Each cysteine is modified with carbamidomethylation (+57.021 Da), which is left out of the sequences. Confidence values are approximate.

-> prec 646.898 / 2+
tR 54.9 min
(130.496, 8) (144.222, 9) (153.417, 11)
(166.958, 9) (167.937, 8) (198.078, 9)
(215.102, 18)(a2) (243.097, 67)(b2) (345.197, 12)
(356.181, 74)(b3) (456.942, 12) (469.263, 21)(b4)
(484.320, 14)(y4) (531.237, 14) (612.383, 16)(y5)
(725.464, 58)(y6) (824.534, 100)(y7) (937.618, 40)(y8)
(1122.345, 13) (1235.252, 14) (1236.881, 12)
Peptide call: (+26)-TDLIVIQPLVR (0.85)
Calculated monoisotopic mass: 1291.7864 Da
Share of listed intensity explained: 76%
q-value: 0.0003
Protein: Uncharacterized protein (Fjoh_3442, A5FEB7)
Measured neutral mass: 1291.781 Da

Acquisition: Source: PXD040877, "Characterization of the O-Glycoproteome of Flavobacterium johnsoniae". In terms of species, the sample is from Flavobacterium johnsoniae UW101. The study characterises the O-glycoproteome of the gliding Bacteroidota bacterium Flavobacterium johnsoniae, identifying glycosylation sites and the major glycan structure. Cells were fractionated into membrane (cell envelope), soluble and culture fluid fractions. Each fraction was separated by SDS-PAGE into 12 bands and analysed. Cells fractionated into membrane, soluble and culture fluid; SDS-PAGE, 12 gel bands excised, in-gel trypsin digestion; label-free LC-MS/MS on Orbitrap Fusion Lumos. The proteins underwent trypsin digestion. The peptides were measured on Orbitrap Fusion Lumos.